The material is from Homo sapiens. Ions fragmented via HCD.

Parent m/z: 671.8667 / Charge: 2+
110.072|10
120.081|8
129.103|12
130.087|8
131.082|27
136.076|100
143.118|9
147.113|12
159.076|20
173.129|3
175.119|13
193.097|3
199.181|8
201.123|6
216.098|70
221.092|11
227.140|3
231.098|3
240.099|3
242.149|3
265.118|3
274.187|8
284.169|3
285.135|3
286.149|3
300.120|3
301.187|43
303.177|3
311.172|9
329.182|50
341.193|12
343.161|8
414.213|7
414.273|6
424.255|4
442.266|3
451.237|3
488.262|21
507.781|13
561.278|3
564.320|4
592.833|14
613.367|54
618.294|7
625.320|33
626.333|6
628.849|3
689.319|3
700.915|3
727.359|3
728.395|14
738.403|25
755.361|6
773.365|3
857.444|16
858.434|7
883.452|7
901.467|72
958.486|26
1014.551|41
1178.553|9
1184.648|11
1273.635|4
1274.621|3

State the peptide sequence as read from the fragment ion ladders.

The precursor appears at m/z 671.8667 with charge 2+; its neutral mass is 1341.719 Da.

The y ladder begins at 19.018 (water plus a proton) and is read from the C-terminus:
y1 147.113: +128.095 = K
y2 284.169: +137.056 = H
y3 341.193: +57.024 = G
y4 488.262: +147.069 = F
y5 625.320: +137.058 = H
y6 738.403: +113.083 = L/I
y7 901.467: +163.064 = Y
y8 1014.551: +113.084 = L/I
y10 1184.648: +170.097 = a mass that would fit A + V, or G + L/I
Interval from the last y ion to the full peptide (MH+): 158.08 = a mass that would fit A + S, or G + T

b ladder, read from the N-terminal end, beginning with a proton (1.007):
b2 159.076: +158.069 = a mass that would fit A + S, or G + T
b3 216.098: +57.022 = G
b4 329.182: +113.084 = L/I
b5 442.266: +113.084 = L/I

Together the steps give [158.069]GLLYLHFGHK, with each open stretch written as its mass. Any L could be I.

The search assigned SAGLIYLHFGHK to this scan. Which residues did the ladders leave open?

158.069: SA, 158.069 by calculation
The peptide's calculated mass is 1341.719 Da.

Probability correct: 0.99
Matched peaks:
147.113  y1
284.169  y2
341.193  y3
488.262  y4
625.320  y5
738.403  y6
901.467  y7
451.237  y7++
1014.551  y8
507.781  y8++
564.320  y9++
1184.648  y10
592.833  y10++
159.076  b2
216.098  b3
329.182  b4
442.266  b5
129.103  y1-H2O
130.087  y1-NH3
311.172  b4-H2O
424.255  b5-H2O
131.082  a2
301.187  a4
414.273  a5
242.149  AGL internal
285.135  HF internal
414.213  YLH internal
561.278  YLHF internal
110.072  imm(H)
120.081  imm(F)
136.076  imm(Y)